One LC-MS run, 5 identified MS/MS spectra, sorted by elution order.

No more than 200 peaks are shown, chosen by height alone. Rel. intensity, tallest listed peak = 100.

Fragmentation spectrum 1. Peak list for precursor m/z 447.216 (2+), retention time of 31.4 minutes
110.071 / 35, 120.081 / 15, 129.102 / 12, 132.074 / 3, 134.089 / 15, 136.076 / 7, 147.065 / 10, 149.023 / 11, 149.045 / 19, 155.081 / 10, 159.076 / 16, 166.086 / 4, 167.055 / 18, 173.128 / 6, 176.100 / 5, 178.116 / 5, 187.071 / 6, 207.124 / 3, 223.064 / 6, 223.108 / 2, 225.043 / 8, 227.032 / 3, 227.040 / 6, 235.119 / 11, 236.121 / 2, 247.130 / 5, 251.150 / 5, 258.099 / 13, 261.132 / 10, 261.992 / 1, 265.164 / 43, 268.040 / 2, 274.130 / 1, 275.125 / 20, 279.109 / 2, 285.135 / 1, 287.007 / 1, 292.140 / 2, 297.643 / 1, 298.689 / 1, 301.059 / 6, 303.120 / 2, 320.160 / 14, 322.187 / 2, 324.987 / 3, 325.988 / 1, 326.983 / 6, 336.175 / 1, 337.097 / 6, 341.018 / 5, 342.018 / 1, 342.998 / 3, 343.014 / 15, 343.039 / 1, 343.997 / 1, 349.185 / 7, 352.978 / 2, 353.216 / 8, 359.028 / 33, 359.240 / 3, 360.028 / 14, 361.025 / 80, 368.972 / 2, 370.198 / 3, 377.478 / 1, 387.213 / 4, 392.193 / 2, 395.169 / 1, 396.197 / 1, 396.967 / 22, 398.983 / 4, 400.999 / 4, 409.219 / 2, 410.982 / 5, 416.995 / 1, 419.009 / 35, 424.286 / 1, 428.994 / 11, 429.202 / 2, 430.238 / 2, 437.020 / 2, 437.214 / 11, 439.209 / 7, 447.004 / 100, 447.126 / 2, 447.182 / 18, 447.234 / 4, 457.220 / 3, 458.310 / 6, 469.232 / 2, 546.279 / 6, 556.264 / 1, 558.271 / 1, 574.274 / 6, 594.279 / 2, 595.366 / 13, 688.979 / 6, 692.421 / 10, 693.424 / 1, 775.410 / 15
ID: DAIHHPGF (prob. 99%)
Share of listed intensity explained: 15%
Bond coverage: 6 of 7
Organism: Homo sapiens
Peak assignments: 110.071 imm H | 120.081 imm F | 159.076 a2 | 166.086 y1 | 187.071 b2 | 223.108 y2 | 297.643 y5^2 | 320.160 y3 | 409.219 a4 | 437.214 b4 | 439.209 y4-H2O | 457.220 y4 | 546.279 a5 | 556.264 b5-H2O | 574.274 b5 | 594.279 y5

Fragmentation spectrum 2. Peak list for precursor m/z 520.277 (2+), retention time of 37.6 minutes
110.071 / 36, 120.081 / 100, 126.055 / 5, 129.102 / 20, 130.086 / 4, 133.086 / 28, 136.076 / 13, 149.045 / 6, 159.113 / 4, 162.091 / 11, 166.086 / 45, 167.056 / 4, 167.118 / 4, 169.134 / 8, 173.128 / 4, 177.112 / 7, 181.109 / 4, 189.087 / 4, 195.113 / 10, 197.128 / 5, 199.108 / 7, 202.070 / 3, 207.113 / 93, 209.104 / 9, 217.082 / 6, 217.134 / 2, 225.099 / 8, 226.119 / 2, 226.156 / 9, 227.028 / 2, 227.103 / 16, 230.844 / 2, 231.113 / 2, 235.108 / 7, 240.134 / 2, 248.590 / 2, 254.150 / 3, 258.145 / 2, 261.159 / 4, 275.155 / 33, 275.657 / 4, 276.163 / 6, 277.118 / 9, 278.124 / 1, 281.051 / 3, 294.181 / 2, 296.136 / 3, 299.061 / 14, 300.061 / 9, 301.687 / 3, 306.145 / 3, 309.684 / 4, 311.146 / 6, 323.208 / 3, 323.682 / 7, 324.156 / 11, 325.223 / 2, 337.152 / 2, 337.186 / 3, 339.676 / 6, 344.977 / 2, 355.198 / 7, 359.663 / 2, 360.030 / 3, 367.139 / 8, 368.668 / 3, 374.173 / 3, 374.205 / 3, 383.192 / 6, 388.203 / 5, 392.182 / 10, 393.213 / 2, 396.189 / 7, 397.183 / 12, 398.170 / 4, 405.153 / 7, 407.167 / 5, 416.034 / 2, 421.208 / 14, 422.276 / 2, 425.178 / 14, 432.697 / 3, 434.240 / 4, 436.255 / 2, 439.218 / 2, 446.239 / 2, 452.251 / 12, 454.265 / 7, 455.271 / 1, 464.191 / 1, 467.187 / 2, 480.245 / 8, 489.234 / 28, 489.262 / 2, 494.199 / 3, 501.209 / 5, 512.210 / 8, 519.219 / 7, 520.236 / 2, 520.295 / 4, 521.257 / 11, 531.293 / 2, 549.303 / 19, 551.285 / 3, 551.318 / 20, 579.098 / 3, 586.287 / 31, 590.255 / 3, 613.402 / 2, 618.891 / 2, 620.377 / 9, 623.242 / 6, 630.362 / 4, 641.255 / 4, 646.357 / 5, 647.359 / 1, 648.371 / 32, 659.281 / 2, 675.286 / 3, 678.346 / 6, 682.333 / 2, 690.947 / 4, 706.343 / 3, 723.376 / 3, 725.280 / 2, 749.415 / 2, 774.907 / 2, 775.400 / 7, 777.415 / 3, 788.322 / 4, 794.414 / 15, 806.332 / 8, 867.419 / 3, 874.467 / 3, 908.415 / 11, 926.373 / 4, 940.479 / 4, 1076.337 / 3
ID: VPKEPPPEF (prob. 99%)
Share of listed intensity explained: 36%
Bond coverage: 7 of 8
Organism: Homo sapiens
Peak assignments: 120.081 imm F | 166.086 y1 | 169.134 a2 | 197.128 b2 | 276.163 b5^2 | 277.118 y2-H2O | 278.124 y2-H2O 13C | 306.145 EPP-H2O internal | 324.156 EPP internal | 325.223 b3 | 337.186 PKE-H2O internal | 355.198 PKE internal | 374.173 y3-H2O | 392.182 y3 | 421.208 EPPP internal | 436.255 b4-H2O | 452.251 PKEP internal | 454.265 b4 | 455.271 b4 13C | 489.234 y4 | 549.303 PKEPP internal | 551.318 b5 | 586.287 y5 | 620.377 a6 | 630.362 b6-H2O | 646.357 PKEPPP internal | 647.359 PKEPPP internal 13C | 648.371 b6 | 874.467 b8 | 940.479 y8

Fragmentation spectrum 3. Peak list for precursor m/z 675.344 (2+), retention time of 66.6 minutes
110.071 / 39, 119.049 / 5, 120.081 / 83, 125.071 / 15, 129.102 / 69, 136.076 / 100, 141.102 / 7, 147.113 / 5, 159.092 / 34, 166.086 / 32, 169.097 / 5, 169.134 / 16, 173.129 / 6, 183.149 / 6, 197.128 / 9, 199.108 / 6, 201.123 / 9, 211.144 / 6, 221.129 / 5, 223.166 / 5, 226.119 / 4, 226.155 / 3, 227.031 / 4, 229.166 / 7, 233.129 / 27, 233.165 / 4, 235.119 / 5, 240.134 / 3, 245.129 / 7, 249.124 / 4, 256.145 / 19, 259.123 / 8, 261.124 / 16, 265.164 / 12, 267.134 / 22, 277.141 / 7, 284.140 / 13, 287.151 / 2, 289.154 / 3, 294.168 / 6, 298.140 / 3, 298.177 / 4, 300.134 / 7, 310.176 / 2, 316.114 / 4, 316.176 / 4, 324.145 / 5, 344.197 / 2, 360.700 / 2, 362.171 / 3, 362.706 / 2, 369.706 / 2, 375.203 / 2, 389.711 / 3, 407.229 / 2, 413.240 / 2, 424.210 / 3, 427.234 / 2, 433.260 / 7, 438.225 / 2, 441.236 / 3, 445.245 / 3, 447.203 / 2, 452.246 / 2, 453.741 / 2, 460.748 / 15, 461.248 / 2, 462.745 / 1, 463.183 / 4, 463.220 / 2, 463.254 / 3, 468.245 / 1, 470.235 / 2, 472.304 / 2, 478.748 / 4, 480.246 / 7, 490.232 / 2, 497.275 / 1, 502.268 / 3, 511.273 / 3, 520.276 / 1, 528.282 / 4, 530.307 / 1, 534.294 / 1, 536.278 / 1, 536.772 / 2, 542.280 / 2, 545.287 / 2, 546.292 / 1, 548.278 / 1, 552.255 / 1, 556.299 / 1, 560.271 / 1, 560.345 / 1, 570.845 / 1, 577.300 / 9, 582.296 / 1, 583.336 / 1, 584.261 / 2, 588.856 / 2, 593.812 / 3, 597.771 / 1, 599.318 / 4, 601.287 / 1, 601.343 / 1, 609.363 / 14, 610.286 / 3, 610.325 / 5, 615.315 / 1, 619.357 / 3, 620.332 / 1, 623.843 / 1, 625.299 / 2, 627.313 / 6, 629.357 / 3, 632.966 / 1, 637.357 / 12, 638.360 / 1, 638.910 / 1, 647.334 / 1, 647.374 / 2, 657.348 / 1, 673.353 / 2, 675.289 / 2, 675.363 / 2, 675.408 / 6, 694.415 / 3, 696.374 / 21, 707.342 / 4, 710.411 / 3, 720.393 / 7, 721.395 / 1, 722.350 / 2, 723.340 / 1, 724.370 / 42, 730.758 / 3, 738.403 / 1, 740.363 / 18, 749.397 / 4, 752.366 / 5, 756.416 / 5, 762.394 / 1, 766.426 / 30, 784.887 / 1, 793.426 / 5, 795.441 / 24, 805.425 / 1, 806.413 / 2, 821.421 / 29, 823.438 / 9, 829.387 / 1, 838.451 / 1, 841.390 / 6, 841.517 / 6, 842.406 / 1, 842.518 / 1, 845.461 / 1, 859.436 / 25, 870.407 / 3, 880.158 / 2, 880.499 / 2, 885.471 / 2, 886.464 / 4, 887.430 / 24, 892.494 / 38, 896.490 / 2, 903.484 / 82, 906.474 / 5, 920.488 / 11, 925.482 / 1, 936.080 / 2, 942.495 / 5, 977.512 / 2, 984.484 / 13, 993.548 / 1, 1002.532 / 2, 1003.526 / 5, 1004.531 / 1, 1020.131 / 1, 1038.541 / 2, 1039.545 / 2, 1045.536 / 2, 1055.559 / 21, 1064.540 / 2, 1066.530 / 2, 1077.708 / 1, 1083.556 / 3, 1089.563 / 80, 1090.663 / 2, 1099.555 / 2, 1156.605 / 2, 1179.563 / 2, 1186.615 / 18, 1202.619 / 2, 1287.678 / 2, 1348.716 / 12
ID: YPWHRFPVTF (prob. 99%)
Share of listed intensity explained: 60%
Bond coverage: 9 of 9
Organism: Homo sapiens
Peak assignments: 110.071 imm H | 120.081 imm F | 136.076 imm Y | 159.092 imm W | 166.086 y1 | 169.134 PV-CO internal | 173.129 VT-CO internal | 197.128 PV internal | 201.123 VT internal | 233.129 a2 | 245.129 FP internal | 249.124 y2-H2O | 256.145 PW-CO internal | 261.124 b2 | 267.134 y2 | 284.140 PW internal | 294.168 HR internal | 298.177 PVT internal | 324.145 WH internal | 344.197 FPV internal | 362.171 b5-NH3^2 | 375.203 y6-NH3^2 | 441.236 HRF internal | 445.245 y4-H2O | 447.203 b3 | 452.246 y7^2 | 463.254 y4 | 480.246 WHR internal | 536.278 y8-H2O^2 | 536.772 y8-NH3^2 | 542.280 b8^2 | 545.287 y8^2 | 577.300 PWHR internal | 584.261 b4 | 593.812 y9^2 | 610.325 y5 | 627.313 WHRF internal | 722.350 b5-H2O | 723.340 b5-NH3 | 724.370 PWHRF internal | 740.363 b5 | 749.397 y6-NH3 | 766.426 y6 | 821.421 PWHRFP internal | 859.436 a6 | 870.407 b6-NH3 | 885.471 y7-H2O | 886.464 y7-NH3 | 887.430 b6 | 903.484 y7 | 984.484 b7 | 1055.559 a8 | 1066.530 b8-NH3 | 1083.556 b8 | 1089.563 y8 | 1186.615 y9

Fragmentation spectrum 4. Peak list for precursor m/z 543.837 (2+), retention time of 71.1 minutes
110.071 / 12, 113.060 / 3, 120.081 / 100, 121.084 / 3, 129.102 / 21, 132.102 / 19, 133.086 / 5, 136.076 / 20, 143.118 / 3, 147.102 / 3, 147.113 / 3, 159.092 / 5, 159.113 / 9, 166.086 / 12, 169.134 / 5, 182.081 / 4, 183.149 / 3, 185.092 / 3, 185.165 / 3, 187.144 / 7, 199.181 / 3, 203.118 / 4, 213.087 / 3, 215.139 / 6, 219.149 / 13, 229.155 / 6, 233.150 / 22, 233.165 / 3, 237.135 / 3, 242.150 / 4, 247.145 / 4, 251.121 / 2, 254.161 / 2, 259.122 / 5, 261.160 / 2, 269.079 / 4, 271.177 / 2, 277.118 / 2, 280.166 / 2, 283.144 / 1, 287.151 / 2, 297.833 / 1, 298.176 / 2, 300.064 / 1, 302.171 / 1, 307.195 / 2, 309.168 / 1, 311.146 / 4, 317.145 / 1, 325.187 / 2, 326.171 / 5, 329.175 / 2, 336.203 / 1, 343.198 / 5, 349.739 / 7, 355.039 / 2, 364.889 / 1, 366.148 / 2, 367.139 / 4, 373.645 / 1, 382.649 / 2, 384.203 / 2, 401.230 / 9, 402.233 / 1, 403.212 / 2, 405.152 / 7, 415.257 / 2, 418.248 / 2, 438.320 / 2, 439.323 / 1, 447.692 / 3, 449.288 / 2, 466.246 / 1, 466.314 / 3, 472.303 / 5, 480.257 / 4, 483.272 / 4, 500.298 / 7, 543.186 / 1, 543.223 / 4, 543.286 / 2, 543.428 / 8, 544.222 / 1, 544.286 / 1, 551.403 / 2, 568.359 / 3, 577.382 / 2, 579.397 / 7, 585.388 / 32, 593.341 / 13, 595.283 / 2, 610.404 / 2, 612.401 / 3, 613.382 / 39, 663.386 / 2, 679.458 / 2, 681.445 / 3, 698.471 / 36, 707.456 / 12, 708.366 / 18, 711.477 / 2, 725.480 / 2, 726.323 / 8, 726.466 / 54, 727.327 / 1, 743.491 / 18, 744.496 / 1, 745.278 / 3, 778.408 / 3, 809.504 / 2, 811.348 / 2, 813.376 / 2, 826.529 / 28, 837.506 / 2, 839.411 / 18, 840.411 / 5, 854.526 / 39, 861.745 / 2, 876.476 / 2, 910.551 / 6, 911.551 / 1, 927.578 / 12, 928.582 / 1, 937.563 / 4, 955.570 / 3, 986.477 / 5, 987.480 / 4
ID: FPRVLLQTL (prob. 99%)
Share of listed intensity explained: 53%
Bond coverage: 6 of 8
Organism: Homo sapiens
Peak assignments: 120.081 imm F | 121.084 imm F 13C | 132.102 y1 | 215.139 y2-H2O | 233.150 y2 | 307.195 b5^2 | 343.198 y3-H2O | 384.203 b3-NH3 | 401.230 b3 | 402.233 b3 13C | 466.314 PRVL internal | 472.303 a4 | 483.272 b4-NH3 | 500.298 b4 | 579.397 PRVLL internal | 585.388 a5 | 613.382 b5 | 698.471 a6 | 707.456 PRVLLQ internal | 726.466 b6 | 826.529 a7 | 837.506 b7-NH3 | 854.526 b7 | 927.578 a8 | 928.582 a8 13C | 937.563 b8-H2O | 955.570 b8

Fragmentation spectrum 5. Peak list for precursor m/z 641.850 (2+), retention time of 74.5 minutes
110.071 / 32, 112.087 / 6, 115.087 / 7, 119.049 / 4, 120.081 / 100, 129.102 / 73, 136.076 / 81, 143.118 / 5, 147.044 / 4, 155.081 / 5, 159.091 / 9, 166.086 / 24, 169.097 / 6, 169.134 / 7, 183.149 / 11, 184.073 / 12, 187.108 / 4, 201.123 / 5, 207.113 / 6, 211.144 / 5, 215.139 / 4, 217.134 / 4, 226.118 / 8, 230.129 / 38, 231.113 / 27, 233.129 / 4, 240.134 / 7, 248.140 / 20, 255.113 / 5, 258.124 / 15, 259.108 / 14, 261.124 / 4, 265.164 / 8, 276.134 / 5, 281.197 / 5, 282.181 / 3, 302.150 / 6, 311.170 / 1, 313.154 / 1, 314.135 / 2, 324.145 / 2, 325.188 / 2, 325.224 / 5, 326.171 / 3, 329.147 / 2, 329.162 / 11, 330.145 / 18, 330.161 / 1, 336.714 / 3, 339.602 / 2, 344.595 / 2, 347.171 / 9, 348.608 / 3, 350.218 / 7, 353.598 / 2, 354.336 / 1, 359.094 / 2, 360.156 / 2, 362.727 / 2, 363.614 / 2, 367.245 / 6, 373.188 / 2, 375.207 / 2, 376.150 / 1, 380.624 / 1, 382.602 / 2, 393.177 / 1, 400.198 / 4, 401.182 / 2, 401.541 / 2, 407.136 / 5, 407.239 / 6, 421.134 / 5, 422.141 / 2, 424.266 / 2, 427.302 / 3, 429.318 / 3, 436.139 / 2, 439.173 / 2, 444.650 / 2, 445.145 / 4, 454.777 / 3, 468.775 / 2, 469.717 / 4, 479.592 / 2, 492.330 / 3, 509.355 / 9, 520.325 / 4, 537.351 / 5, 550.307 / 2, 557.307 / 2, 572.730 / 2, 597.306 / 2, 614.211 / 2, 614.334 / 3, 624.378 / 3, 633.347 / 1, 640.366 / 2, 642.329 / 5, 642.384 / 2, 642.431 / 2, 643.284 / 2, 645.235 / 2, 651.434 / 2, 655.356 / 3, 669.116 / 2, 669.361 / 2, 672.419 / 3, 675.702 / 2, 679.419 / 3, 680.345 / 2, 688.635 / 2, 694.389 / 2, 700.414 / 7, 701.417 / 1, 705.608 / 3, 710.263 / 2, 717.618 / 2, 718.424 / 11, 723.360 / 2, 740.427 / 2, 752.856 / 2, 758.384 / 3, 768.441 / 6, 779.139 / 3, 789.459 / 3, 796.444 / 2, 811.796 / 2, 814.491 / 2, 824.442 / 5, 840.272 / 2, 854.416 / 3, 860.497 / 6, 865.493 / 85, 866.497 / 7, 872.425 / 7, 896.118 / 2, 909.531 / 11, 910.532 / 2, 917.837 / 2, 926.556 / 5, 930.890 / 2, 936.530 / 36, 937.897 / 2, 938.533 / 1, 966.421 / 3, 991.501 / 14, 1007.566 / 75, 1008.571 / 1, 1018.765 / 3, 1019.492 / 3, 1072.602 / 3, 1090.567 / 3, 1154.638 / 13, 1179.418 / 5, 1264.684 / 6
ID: QFAAPLRGIYF (prob. 99%)
Share of listed intensity explained: 51%
Bond coverage: 8 of 10
Organism: Homo sapiens
Peak assignments: 112.087 imm R-NH3 | 120.081 imm F | 136.076 imm Y | 166.086 y1 | 169.097 AP internal | 183.149 PL-CO internal | 211.144 PL internal | 240.134 AAP internal | 248.140 a2 | 258.124 b2-H2O | 259.108 b2-NH3 | 276.134 b2 | 282.181 APL internal | 329.147 y2 | 329.162 b3-H2O | 330.145 b3-NH3 | 347.171 b3 | 367.245 PLR internal | 400.198 b4-H2O | 401.182 b4-NH3 | 424.266 PLRG internal | 537.351 PLRGI internal | 550.307 b10-H2O^2 | 655.356 y5 | 700.414 PLRGIY internal | 701.417 PLRGIY internal 13C | 768.441 y6 | 824.442 b8-NH3 | 865.493 y7 | 866.497 y7 13C | 936.530 y8 | 1007.566 y9 | 1008.571 y9 13C | 1154.638 y10

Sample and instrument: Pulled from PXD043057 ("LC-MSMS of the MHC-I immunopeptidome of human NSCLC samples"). The sample was sourced from Homo sapiens. Sample details: material: lung tumor tissue; clinical group: non-small cell lung carcinoma; extract: MHC class I immunoprecipitation (W6/32), eluted peptides. The spectra come from peptides that were not subjected to protease digestion. MS used: orbitrap.